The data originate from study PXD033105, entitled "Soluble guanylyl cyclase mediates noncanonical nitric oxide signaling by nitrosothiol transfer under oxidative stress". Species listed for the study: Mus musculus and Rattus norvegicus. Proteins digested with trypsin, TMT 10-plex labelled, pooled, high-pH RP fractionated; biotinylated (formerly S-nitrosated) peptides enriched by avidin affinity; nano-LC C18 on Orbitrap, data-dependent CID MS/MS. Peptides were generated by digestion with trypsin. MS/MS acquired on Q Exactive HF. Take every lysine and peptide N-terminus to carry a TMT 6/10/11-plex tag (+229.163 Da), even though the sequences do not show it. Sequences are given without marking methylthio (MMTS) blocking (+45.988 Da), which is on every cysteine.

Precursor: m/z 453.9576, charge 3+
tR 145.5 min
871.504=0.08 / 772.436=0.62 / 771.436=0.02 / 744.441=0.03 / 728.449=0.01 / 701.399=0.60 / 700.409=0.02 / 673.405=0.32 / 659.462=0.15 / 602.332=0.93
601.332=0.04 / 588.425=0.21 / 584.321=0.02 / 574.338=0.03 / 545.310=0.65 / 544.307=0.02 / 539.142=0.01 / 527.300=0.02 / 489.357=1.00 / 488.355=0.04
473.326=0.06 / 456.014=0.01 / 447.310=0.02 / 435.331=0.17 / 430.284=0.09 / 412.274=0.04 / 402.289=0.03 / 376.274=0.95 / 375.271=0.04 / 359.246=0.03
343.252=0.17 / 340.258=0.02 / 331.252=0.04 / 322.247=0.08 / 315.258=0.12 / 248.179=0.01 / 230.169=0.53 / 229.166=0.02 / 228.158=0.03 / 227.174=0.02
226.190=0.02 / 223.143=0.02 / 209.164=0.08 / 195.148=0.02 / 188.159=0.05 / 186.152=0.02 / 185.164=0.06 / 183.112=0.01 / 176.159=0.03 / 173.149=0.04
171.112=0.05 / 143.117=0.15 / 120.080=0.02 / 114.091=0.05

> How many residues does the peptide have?
9 residues in total.

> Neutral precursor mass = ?
1358.851 Da. Working: subtract the proton mass 1.00728 from the m/z, then multiply by 3.

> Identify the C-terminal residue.
Lysine, symbol K.

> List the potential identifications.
{"LSDGVAVLK": "confident, 99%"}

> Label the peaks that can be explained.
143.12 int(VA-CO)
171.11 int(VA)
230.17 tag ion
315.26 a1
343.25 b1
359.25 y1-NH3
376.27 y1
402.29 a2
412.27 b2-H2O
430.28 b2
489.36 y2
527.30 b3-H2O
545.31 b3
574.34 a4
584.32 b4-H2O
588.43 y3
602.33 b4
659.46 y4
673.41 a5
701.40 b5
744.44 a6
772.44 b6
871.50 b7

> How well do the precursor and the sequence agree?
Calculated m/z: 453.9586; error: -2.1 ppm.

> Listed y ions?
y1, y2, y3 and y4.